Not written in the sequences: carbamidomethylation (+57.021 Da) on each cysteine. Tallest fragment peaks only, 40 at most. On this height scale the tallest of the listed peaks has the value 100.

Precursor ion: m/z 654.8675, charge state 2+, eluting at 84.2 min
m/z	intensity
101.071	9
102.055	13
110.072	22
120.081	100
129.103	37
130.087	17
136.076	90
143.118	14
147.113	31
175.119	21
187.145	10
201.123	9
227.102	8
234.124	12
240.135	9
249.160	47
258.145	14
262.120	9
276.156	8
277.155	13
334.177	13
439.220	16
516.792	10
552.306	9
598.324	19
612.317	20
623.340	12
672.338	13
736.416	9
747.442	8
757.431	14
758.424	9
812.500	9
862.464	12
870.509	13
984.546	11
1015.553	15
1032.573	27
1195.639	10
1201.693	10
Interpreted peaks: [(101.071, "imm Q"), (102.055, "imm E"), (120.081, "imm F"), (129.103, "y1-H2O+"), (130.087, "y1-NH3+"), (136.076, "imm Y"), (147.113, "y1+"), (201.123, "internal IS"), (249.160, "internal YL-CO"), (258.145, "y2-H2O+"), (276.156, "y2+"), (277.155, "internal YL"), (552.306, "y4+"), (598.324, "y10++"), (757.431, "b7+"), (1015.553, "b9-H2O+"), (1195.639, "y10+")]
Ranked matches:
- LFPQAISYLEK [90%]
Modified residues: none; Matched intensity: 61%; Bonds covered: 4 of 10; Measured neutral mass: 1307.720 Da; Order not shown by the fragments: F2-S7, Y8-L9

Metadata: Source organism: Homo sapiens. Recorded for this sample: material: anti-Flag immunoprecipitate from whole-cell lysate; extract: Flag affinity pull-down, SDS-PAGE gel bands. Protease for the digest: trypsin. Recorded with HCD fragmentation (instrument: Q Exactive HF).